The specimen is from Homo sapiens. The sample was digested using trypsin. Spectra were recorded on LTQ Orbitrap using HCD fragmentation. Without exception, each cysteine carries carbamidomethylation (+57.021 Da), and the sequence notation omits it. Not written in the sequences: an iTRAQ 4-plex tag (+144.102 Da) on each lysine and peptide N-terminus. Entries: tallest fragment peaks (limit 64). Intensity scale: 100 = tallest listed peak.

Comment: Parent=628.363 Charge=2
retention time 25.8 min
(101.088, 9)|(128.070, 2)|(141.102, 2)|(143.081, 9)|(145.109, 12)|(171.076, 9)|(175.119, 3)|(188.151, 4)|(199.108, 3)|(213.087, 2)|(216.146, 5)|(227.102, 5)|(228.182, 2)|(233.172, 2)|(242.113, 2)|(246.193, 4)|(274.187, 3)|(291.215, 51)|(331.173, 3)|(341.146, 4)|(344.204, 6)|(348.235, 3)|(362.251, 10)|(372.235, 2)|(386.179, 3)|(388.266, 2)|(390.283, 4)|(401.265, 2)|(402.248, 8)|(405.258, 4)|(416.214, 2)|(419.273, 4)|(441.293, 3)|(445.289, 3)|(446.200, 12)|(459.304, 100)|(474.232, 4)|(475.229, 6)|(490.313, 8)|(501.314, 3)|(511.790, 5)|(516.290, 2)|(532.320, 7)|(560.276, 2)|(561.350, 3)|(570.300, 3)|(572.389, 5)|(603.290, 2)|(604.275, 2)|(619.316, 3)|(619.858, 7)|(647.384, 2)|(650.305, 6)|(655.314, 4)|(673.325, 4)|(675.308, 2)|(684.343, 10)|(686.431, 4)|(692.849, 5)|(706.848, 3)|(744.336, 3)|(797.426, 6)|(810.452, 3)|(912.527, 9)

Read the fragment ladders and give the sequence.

The neutral mass is 1254.711 Da for the 2+ precursor at m/z 628.363.

Here is the y series, read from the C-terminus and starting from water plus a proton (19.018):
y1 291.215: +272.197 = K(+144.10)
y2 362.251: +71.036 = A
y3 459.304: +97.053 = P
y4 572.389: +113.085 = L/I
y5 686.431: +114.042 = N
y7 912.527: +226.096 = possibly E + P (order not shown)
Intact peptide (MH+) less the final y ion: 343.19 = possibly A + Q, after taking off the terminal +144.10 (order not shown)

The b series is read from the N-terminus and starts from a proton (1.007):
b1 216.146: +215.139 = A with the terminal +144.10
b2 344.204: +128.058 = Q
b4 570.300: +226.096 = possibly E + P (order not shown)
b5 684.343: +114.043 = N
b6 797.426: +113.083 = L/I
Subtracting water and the last b ion from MH+: 440.28 = an unassigned stretch

Together the steps give AQ[gap 226.096]NLPAK, with each open stretch written as its mass. Read L as L or I.

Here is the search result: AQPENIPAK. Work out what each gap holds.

226.096 Da is PE, whose residues add up to 226.095.
Whole peptide: calculated 1254.718 Da, measured 1254.711.

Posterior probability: 99%
Identified fragments: 291.215: y1, 362.251: y2, 459.304: y3, 572.389: y4, 686.431: y5, 912.527: y7, 216.146: b1, 344.204: b2, 570.300: b4, 684.343: b5, 797.426: b6, 274.187: y1-NH3, 441.293: y3-H2O, 511.790: y8-H2O++, 188.151: a1, 619.858: p-NH3++, 199.108: PE-CO internal, 227.102: PE internal, 341.146: PEN internal, 145.109: whole tag